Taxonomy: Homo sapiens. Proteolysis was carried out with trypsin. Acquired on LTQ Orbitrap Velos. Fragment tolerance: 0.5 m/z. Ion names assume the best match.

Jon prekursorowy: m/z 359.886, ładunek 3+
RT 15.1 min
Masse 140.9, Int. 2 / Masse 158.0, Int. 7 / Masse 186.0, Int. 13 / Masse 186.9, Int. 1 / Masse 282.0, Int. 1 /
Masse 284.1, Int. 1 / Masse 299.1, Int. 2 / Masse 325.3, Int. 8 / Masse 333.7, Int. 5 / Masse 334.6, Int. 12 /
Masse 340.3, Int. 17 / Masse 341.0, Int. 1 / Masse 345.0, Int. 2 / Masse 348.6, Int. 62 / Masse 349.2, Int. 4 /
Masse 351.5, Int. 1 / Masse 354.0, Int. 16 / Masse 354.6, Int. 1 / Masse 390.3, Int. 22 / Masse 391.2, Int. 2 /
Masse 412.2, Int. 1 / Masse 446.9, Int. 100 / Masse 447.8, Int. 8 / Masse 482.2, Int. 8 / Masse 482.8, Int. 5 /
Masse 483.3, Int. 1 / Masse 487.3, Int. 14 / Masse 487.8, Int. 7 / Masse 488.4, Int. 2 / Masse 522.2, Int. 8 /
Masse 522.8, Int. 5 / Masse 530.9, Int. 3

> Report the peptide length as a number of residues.
9 residues.

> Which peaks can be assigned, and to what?
y7 2+ at 446.9; y6 2+ at 390.3; prec-H2O 3+ at 354.0; b2 at 186.0; b6 2+ at 334.6; y8 2+ at 482.2; a2 at 158.0; y5 2+ at 333.7; b3 at 299.1

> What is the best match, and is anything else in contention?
{"NALLVRYTK": "99%"}

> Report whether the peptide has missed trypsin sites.
1 missed: after R6.